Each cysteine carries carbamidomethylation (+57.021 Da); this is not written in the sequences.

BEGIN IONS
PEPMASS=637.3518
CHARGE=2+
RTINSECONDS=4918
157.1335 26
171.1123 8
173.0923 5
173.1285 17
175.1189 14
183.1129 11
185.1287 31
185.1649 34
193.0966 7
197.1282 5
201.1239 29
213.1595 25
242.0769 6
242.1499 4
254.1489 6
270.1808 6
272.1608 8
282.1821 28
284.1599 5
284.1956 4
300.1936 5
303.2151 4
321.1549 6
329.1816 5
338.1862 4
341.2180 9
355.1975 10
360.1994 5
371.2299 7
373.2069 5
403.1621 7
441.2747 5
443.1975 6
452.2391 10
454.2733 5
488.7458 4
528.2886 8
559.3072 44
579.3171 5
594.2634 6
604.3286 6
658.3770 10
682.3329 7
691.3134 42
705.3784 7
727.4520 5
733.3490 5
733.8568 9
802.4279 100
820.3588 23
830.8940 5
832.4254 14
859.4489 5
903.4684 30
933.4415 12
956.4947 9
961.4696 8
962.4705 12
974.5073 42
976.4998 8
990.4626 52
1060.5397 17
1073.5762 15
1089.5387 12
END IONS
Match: VTVATPTLMNAR
Match confidence: 99%
Modifications: none; Precursor error: +2.4 ppm; Protein match: Ribonucleoside-diphosphate reductase subunit alpha (nrdA, O66503); Residues the ladder does not order: V1-T2, L8-M9, N10-A11
Annotation:
173.1285	a(2)
175.1189	y(1)
183.1129	b(2)-H2O
201.1239	b(2)
254.1489	int TVA-H2O
272.1608	int TVA
282.1821	b(3)-H2O
300.1936	b(3)
360.1994	y(3)
371.2299	b(4)
373.2069	int TVAT
452.2391	y(8)^2
454.2733	b(5)-H2O
528.2886	y(10)-H2O^2
604.3286	y(5)
705.3784	y(6)
802.4279	y(7)
903.4684	y(8)
956.4947	y(9)-H2O
974.5073	y(9)
1073.5762	y(10)

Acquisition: Origin (species): Aquifex aeolicus. The sample: strain: VF5; material: cells; medium: SME mineral medium with H2/CO2 and thiosulfate; time: late exponential phase; extract: soluble fraction. Protease: trypsin. How were the spectra acquired? On Q Exactive, using HCD.